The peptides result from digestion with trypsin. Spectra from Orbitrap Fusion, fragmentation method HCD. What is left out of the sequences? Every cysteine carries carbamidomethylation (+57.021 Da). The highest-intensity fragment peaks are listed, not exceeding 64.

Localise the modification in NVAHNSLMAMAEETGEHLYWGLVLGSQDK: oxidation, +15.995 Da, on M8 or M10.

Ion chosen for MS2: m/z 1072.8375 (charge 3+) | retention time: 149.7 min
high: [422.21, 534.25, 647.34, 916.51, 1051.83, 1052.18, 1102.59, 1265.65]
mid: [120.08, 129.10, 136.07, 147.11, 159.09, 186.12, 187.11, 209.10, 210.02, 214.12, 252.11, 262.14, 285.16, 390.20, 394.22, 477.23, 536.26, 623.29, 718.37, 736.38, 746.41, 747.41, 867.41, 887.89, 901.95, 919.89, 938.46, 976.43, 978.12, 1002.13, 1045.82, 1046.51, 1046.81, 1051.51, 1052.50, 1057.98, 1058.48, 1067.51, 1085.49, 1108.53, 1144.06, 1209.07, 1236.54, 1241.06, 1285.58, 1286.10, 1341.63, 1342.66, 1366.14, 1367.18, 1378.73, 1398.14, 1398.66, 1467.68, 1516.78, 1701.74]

It is M10, and not M8, that fits b8 at 867.41 and b9 at 938.46. The modification sits at M10, so the peptide is NVAHNSLMAM[Oxidation]AEETGEHLYWGLVLGSQDK.

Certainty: 99%
Interpreted peaks:
mz,ion
534.25,y5
647.34,y6
1265.65,y11
916.51,y9
1102.59,y10
422.21,b4
1051.51,p-CH4SO+++
1378.73,y12
919.89,b17++
186.12,a2
746.41,y7
867.41,b8
214.12,b2
129.10,y1-H2O
536.26,b5
938.46,b9
159.09,W immonium
736.38,b7
285.16,b3
1058.48,b19++ iso1
623.29,b6
209.10,internal AH
1209.07,y22-CH4SO++
477.23,y4
1285.58,b12
136.07,Y immonium
1241.06,y22++
976.43,b18++
1085.49,b10
1057.98,b19++
978.12,y26+++
252.11,internal HN
394.22,a4
718.37,b7-H2O
1701.74,b16
390.20,y3
901.95,y16++
262.14,y2
147.11,y1
1398.14,y25++